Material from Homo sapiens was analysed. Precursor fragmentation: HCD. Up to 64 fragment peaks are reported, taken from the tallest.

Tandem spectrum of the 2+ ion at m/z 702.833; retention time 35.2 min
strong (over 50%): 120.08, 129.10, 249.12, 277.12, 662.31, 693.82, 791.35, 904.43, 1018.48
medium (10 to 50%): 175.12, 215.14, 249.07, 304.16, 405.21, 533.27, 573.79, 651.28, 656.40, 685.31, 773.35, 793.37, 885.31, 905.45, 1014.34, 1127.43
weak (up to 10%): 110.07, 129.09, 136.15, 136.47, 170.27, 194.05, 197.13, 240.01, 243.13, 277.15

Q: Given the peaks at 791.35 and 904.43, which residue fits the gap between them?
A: For a gap of 113.08, the match is leucine or isoleucine (L/I), with residue mass 113.08.

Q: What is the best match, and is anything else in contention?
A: EEKNLEEQTER
How sure: 0.99

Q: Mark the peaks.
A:
175.12  y1
215.14  int. LE-CO
243.13  int. LE
304.16  y2
405.21  y3
533.27  y4
573.79  y9++
662.31  y5
693.82  prec-H2O++
773.35  y6-H2O
791.35  y6
904.43  y7
1018.48  y8

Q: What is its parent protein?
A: G protein-activated inward rectifier potassium channel 2 (KCNJ6, P48051), residues 400 to 410.

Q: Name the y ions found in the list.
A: y1, y2, y3, y4, y5, y6, y7, y8 and y9.

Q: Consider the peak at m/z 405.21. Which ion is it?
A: The ion at m/z 405.21 is y3, corresponding to the last 3 residues (TER), charge 1+.